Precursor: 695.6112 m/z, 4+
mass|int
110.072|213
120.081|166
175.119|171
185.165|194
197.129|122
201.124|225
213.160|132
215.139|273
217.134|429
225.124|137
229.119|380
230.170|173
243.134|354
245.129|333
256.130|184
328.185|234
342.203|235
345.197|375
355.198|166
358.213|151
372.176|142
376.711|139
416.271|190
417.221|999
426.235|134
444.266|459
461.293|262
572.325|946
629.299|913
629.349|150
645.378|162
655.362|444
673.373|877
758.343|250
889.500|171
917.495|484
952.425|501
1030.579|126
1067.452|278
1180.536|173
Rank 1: [+229.1629]-DVQTPFLVELEVLDGHEPDGGQR
Confidence in the match: 0.99
Competing matches: -
PTMs: a TMT 6/10/11-plex tag on the N-terminus
Error: +4.7 ppm
Share of listed intensity explained: 92%
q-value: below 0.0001
Protein match: Acyl-coenzyme A thioesterase 2, mitochondrial (Acot2, Q9QYR9)
Protein's organism: Mus musculus
Measured neutral mass: 2778.416 Da
Residues the ladder does not order: P5-F6, V8-V12, G15-H16, P18-D19, G20-Q22
What each peak is:
- y1, 175.12
- y4, 417.22
- y6, 629.30
- y7, 758.34
- y9, 952.43
- y10, 1067.45
- y11, 1180.54
- b1, 345.20
- b2, 444.27
- b3, 572.33
- b4, 673.37
- b6, 917.50
- b7, 1030.58
- b4-H2O, 655.36
- a2, 416.27
- a4, 645.38
- a6, 889.50
- LV-CO internal, 185.17
- VE-CO internal, 201.12
- LV internal, 213.16
- EL-CO internal, 215.14
- PF-CO internal, 217.13
- EL-H2O internal, 225.12
- VE internal, 229.12
- EL internal, 243.13
- PF internal, 245.13
- VLD internal, 328.19
- LVE internal, 342.20
- PFL internal, 358.21
- ELE internal, 372.18
- VQTP internal, 426.24
- immonium H, 110.07
- immonium F, 120.08
- cleaved tag, 230.17

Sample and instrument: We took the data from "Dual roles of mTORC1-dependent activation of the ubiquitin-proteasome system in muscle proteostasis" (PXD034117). Organism of origin: Mus musculus. Conditions of this sample: material: skeletal muscle. The sample was digested using trypsin. Instrument | Q Exactive HF.